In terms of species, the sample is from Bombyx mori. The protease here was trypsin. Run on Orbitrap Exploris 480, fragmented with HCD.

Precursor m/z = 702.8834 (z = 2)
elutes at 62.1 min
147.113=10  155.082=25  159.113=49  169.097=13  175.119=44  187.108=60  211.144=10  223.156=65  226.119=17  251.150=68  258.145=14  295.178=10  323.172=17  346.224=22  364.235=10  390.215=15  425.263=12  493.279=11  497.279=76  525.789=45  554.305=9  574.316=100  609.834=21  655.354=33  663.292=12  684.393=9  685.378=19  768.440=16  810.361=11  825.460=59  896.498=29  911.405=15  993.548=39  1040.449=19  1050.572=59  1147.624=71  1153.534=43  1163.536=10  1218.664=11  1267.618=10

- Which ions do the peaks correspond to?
  int(PG) 155.082, a2 159.113, b2-H2O 169.097, y1 175.119, b2 187.108, int(HL-CO) 223.156, int(APG) 226.119, int(HL) 251.150, b3 258.145, int(APGP) 323.172, y3 425.263, int(PGPAGL) 493.279, y9²⁺ 497.279, y10²⁺ 525.789, y4 554.305, y11²⁺ 574.316, y12²⁺ 609.834, y5 655.354, y6 768.440, y7 825.460, y8 896.498, y9 993.548, y10 1050.572, y11 1147.624, y12 1218.664

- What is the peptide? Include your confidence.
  {"SVAPGPAGLTEHLR": 0.99}

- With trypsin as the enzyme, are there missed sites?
  Count: 0.

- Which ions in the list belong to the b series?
  b2 and b3.

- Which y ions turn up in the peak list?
  y1, y3, y4, y5, y6, y7, y8, y9, y10, y11 and y12.

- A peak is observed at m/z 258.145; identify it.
  m/z 258.145 is assigned as b3, that is, the first 3 residues (SVA), charge 1+.